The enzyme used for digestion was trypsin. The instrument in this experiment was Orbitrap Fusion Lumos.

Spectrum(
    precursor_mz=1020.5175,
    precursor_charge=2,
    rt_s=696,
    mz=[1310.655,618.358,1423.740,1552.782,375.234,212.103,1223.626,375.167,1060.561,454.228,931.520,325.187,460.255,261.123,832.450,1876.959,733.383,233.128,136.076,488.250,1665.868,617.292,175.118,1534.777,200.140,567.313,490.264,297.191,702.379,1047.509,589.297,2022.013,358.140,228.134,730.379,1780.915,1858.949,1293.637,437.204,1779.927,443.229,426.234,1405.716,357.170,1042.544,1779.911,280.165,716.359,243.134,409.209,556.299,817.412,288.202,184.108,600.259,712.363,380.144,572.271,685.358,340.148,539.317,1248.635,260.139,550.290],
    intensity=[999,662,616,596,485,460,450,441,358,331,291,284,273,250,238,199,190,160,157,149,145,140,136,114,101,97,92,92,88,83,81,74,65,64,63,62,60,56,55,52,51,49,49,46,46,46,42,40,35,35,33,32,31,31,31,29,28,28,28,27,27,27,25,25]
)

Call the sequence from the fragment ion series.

Since the precursor at m/z 1020.5175 has charge 2+, its neutral mass is 2039.020 Da.

y ions: C-terminus first, starting mass water plus a proton (19.018):
y1 175.118: +156.100 = R
y2 288.202: +113.084 = L/I
y3 375.234: +87.032 = S
y4 490.264: +115.030 = D
y5 618.358: +128.094 = K
y6 733.383: +115.025 = D
y7 832.450: +99.067 = V
y8 931.520: +99.070 = V
y9 1060.561: +129.041 = E
y10 1223.626: +163.065 = Y
y11 1310.655: +87.029 = S
y12 1423.740: +113.085 = L/I
y13 1552.782: +129.042 = E
y14 1665.868: +113.086 = L/I
y15 1779.911: +114.043 = N
y16 1876.959: +97.048 = P
The whole peptide (MH+) lies 163.07 above the last y ion, matching Y

b ions in order from the N-terminus, measured from a proton (1.007):
b2 261.123: +260.116 = maybe L/I + M(+15.99), or P + Y; order not shown
b3 375.167: +114.044 = N
b4 488.250: +113.083 = L/I
b5 617.292: +129.042 = E
b6 730.379: +113.087 = L/I
b7 817.412: +87.033 = S

Result: YPNIELSYEVVDKDSIR, 2039.021 Da (calculated). The ladders do not distinguish L from I.

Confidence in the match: 99%
Peak labels: 175.118 -> y(1)+, 288.202 -> y(2)+, 375.234 -> y(3)+, 490.264 -> y(4)+, 618.358 -> y(5)+, 733.383 -> y(6)+, 832.450 -> y(7)+, 931.520 -> y(8)+, 1060.561 -> y(9)+, 1223.626 -> y(10)+, 1310.655 -> y(11)+, 1423.740 -> y(12)+, 1552.782 -> y(13)+, 1665.868 -> y(14)+, 1779.911 -> y(15)+, 1876.959 -> y(16)+, 261.123 -> b(2)+, 375.167 -> b(3)+, 488.250 -> b(4)+, 617.292 -> b(5)+, 730.379 -> b(6)+, 817.412 -> b(7)+, 716.359 -> y(6)-NH3+, 1042.544 -> y(9)-H2O+, 1293.637 -> y(11)-NH3+, 1534.777 -> y(13)-H2O+, 1858.949 -> y(16)-H2O+, 358.140 -> b(3)-NH3+, 233.128 -> a(2)+, 460.255 -> a(4)+, 589.297 -> a(5)+, 702.379 -> a(6)+, 184.108 -> int. PN-CO, 200.140 -> int. NI-CO, 212.103 -> int. PN, 228.134 -> int. NI, 243.134 -> int. IE, 325.187 -> int. PNI, 380.144 -> int. SYE, 454.228 -> int. PNIE, 567.313 -> int. PNIEL, 136.076 -> immonium Y, 1780.915 -> y(15)+ M+1